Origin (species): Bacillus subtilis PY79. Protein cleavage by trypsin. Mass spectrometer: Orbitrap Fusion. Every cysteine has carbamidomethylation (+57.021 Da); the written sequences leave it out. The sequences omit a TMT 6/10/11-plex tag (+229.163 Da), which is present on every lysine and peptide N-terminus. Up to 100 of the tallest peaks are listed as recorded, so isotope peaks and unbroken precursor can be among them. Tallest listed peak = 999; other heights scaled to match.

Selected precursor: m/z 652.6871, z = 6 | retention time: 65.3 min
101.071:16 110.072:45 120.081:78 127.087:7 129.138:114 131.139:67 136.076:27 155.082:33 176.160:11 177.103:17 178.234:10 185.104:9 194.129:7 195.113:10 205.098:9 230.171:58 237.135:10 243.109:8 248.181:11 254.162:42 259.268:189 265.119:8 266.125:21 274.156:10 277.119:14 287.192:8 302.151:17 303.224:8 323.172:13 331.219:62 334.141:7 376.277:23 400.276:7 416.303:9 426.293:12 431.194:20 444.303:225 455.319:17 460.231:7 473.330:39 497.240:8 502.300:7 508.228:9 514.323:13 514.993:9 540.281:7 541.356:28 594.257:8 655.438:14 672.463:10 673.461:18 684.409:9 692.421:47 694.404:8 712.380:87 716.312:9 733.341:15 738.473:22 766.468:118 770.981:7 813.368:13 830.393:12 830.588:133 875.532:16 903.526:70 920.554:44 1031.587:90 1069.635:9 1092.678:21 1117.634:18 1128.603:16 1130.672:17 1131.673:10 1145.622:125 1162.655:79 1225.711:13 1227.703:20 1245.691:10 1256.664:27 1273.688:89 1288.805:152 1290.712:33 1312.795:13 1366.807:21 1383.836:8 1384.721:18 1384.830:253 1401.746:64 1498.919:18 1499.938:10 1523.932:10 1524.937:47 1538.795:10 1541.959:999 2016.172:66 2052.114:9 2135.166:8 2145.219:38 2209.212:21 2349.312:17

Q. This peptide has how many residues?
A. 27 residues.

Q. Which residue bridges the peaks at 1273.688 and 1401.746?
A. Here the gap is 128.058, a match for glutamine (Q) with its residue mass of 128.059.

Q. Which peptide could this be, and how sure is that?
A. TLPPQHQNQQPGFEYLM[+15.9949]DPRPVFDKPK
Confidence in the match: 99%

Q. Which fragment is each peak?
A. 101.071 Imm-Q, 110.072 Imm-H, 120.081 Imm-F, 127.087 int. PG-CO, 129.138 tag reporter, 131.139 tag reporter, 136.076 Imm-Y, 155.082 int. PG, 177.103 int. GF-CO, 195.113 int. PP, 205.098 int. GF, 230.171 intact tag, 243.109 int. QN, 254.162 int. PR, 266.125 int. QH, 277.119 int. FE, 302.151 int. PGF, 303.224 a1, 323.172 int. PPQ, 331.219 b1, 334.141 int. GFE, 376.277 y1, 416.303 a2, 426.293 b2-H2O, 431.194 int. PGFE, 444.303 b2, 455.319 y2-H2O, 460.231 int. PPQH, 473.330 y2, 508.228 int. QHQN, 541.356 b3, 594.257 int. PGFEY, 712.380 int. PRPVFD, 733.341 int. PQHQNQ, 738.473 a5, 766.468 b5, 830.588 y3, 875.532 a6, 903.526 b6, 1031.587 b7, 1092.678 y5, 1117.634 a8, 1128.603 b8-NH3, 1145.622 b8, 1245.691 a9, 1256.664 b9-NH3, 1273.688 b9, 1288.805 y7, 1384.721 b10-NH3, 1401.746 b10, 1524.937 y9-NH3, 1538.795 b12-NH3, 1541.959 y9, 2016.172 y13-CH4SO, 2145.219 y14-CH4SO, 2209.212 y14, 2349.312 y16-CH4SO

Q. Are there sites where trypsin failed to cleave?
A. No, none.

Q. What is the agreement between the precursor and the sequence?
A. Taking 652.6874 as the calculated m/z, the error equals -0.5 ppm.